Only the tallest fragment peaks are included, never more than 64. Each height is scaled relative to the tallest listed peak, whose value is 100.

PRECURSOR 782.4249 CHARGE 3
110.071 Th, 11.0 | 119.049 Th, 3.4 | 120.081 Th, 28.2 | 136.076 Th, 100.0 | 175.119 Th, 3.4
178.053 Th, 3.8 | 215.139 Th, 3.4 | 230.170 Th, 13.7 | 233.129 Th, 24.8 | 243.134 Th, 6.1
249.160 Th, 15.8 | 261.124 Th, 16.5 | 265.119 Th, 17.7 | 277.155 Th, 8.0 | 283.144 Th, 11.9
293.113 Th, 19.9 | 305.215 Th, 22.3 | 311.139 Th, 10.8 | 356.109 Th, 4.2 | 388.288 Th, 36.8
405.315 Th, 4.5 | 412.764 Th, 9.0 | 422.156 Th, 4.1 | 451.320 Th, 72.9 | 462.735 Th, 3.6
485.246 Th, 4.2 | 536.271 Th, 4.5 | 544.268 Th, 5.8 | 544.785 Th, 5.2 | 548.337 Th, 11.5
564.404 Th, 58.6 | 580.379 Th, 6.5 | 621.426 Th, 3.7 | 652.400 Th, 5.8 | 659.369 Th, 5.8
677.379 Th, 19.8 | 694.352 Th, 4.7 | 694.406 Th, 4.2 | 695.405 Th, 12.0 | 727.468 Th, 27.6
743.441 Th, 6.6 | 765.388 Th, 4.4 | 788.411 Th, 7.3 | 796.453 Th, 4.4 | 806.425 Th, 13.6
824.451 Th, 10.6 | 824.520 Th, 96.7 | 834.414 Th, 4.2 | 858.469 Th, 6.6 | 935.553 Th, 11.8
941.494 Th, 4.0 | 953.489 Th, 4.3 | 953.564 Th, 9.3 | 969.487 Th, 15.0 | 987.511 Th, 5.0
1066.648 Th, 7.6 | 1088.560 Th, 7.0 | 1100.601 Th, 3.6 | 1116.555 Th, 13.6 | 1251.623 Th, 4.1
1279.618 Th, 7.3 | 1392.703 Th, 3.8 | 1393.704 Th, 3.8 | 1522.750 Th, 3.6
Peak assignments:
136.076: immonium Y
824.520: y4
451.320: y1
564.404: y2
120.081: immonium F
727.468: y3
233.129: int(PY-CO)
305.215: cleaved tag
293.113: b2
677.379: int(EDK(+304.21))
265.119: a2
261.124: int(PY)
249.160: int(YL-CO)
969.487: b5
806.425: int(EEDK(+304.21))
1116.555: b6
695.405: int(DK(+304.21)F)
283.144: int(FY-CO)
935.553: y5-H2O
548.337: int(DK(+304.21))
311.139: int(FY)
824.451: int(EDK(+304.21)F)
953.564: y5
412.764: y4(2+)
277.155: int(YL)
1066.648: y6
1279.618: b7
1088.560: a6
743.441: int(K(+304.21)FY)
858.469: int(DK(+304.21)FY)
580.379: int(K(+304.21)F)
243.134: int(LE)
659.369: int(EDK(+304.21)-H2O)
485.246: b5(2+)
1251.623: a7
422.156: b3
941.494: a5
1393.704: b8 isotope
1392.703: b8
215.139: int(LE-CO)
Peptide matches:
- YEEDK(+304.21)FYLEPYLK(+304.21) (99%)
Modified residues: a TMTpro tag on K5 and a TMTpro tag on K13 | Calculated monoisotopic mass: 2344.2488 Da | Precursor error: +1.7 ppm | Matched intensity: 83% | Protein's organism: Mus musculus

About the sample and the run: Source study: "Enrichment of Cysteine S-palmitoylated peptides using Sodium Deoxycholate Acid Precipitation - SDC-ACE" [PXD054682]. Organisms in this study: Acyrthosiphon pisum and Mus musculus. Recorded for this sample: material: tissue membrane protein fraction (pooled TMT mix of six tissues); tmt channels: kidney, heart, brain, liver, brown adipose tissue, white adipose tissue (2 replicates each), tissue mixture; extract: SDC-ACE enriched de-palmitoylated peptides; method: TMTpro labelling, high pH RP fractionation, Orbitrap Exploris 480, HCD; fraction: high pH fraction 05. The digesting enzyme was trypsin. The experiment used HCD for fragmentation.